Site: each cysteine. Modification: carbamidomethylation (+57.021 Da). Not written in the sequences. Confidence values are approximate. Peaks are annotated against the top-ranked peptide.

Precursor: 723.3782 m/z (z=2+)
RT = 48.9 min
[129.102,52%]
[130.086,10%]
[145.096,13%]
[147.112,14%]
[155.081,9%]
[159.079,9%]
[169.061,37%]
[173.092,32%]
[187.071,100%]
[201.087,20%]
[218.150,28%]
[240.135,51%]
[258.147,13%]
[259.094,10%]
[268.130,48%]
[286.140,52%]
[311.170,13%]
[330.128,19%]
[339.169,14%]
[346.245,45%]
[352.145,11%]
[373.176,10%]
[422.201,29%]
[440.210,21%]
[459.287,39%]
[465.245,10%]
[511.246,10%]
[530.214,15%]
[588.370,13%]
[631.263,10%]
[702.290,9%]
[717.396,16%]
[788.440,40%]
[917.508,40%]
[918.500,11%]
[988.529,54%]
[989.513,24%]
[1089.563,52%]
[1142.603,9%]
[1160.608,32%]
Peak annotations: [(147.112, "y1 +K"), (218.150, "y2 +A"), (346.245, "y3 +K"), (588.370, "y5 +EI"), (788.440, "y7 +AE"), (917.508, "y8 +E"), (988.529, "y9 +A"), (1089.563, "y10 +T"), (1160.608, "y11 +A"), (187.071, "b2 +EG"), (286.140, "b3 +V"), (129.102, "y1-H2O"), (130.086, "y1-NH3"), (1142.603, "y11-H2O"), (169.061, "b2-H2O"), (268.130, "b3-H2O"), (339.169, "b4-H2O"), (440.210, "b5-H2O"), (511.246, "b6-H2O"), (159.079, "a2"), (258.147, "a3"), (145.096, "int AT-CO"), (155.081, "int AT-H2O"), (173.092, "int AT"), (201.087, "int AE"), (259.094, "int EE"), (330.128, "int EAE")]
What it could be:
1. EGVATAEAEEIKAK (almost certain)
Chemical formula: C61H104N16O24 | Theoretical neutral mass: 1444.7409 Da | Cleavages seen: 10 of 13 | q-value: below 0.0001 | Taxon: Streptococcus pneumoniae | Neutral mass: 1444.742 Da

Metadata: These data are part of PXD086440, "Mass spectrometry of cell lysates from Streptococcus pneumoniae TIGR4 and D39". The study's record names Streptococcus pneumoniae TIGR4 and Streptococcus pneumoniae D39. Sample conditions: strain: TIGR4; genotype: wild type; material: cell lysate; extract: size-exclusion fractions 4-5, >10 kDa, SDS-PAGE band. Protease for the digest: trypsin. Instrument | Q Exactive HF.